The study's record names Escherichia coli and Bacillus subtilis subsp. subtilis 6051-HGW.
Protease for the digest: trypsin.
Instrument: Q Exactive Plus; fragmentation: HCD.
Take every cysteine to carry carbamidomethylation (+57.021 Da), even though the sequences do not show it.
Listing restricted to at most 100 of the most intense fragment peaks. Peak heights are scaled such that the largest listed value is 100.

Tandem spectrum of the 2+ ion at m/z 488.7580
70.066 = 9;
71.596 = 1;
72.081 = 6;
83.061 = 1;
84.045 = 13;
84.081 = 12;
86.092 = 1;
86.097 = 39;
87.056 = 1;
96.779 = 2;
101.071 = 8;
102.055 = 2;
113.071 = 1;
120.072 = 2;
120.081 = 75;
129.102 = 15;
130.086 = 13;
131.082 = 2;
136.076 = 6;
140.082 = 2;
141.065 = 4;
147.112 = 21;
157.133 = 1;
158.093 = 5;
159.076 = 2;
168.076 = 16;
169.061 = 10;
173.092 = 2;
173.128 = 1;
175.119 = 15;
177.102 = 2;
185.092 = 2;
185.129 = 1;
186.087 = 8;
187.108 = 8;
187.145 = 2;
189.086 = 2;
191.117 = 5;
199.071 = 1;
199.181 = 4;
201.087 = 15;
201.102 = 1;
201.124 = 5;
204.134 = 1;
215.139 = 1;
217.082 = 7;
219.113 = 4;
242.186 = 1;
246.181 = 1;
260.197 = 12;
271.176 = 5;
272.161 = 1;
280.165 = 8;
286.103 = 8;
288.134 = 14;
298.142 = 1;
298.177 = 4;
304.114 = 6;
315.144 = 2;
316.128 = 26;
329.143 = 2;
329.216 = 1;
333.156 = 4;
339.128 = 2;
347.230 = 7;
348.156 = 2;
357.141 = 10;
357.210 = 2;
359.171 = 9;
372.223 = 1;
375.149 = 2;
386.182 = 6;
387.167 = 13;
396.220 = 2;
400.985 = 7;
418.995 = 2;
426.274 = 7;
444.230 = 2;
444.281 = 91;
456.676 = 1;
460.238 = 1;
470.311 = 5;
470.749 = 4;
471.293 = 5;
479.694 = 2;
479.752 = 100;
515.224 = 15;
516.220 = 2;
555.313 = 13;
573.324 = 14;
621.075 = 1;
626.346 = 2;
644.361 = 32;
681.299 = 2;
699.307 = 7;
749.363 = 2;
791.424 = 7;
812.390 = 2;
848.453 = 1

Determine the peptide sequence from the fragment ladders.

Precursor: m/z 488.7580; charge: 2+; neutral mass: 975.501 Da.

y series, C-terminal residue first, counted from water plus a proton (19.018):
y1 147.112: +128.094 = K
y2 260.197: +113.085 = L/I
y3 347.230: +87.033 = S
y4 444.281: +97.051 = P
y5 573.324: +129.043 = E
y6 644.361: +71.037 = A
y7 791.424: +147.063 = F
y8 848.453: +57.029 = G
Between the last y ion and the whole peptide (MH+): 128.06 = Q

b-ion series, N-terminus onward, starting at 1.007 (a proton):
b2 186.087: +185.080 = possibly A + N, or G + Q (order not shown)
b3 333.156: +147.069 = F

The spectrum matches QGFAEPSLK, whose calculated mass is 975.503 Da. The ladders do not distinguish L from I.

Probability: 99%
Ions assigned:
ion	m/z
immonium P	70.066
immonium E-H2O	84.045
immonium K-NH3	84.081
immonium L/I	86.097
a1	101.071
immonium E	102.055
immonium F	120.081
y1-H2O	129.102
y1-NH3	130.086
y1	147.112
a2	158.093
b2-H2O	168.076
b2-NH3	169.061
internal AE-CO	173.092
internal SL-CO	173.128
internal PS	185.092
b2	186.087
internal FA-CO	191.117
internal AE	201.087
internal SL	201.124
internal FA	219.113
y2-H2O	242.186
y2	260.197
internal PSL-H2O	280.165
internal PSL	298.177
b3-H2O	315.144
b3-NH3	316.128
y3-H2O	329.216
b3	333.156
y3	347.230
internal FAE	348.156
b4-H2O	386.182
b4-NH3	387.167
y7²⁺	396.220
y4-H2O	426.274
y4	444.281
prec-H2O²⁺	479.752
b5-H2O	515.224
y5-H2O	555.313
y5	573.324
y6-H2O	626.346
y6	644.361
b7-H2O	699.307
y7	791.424
b8-H2O	812.390
y8	848.453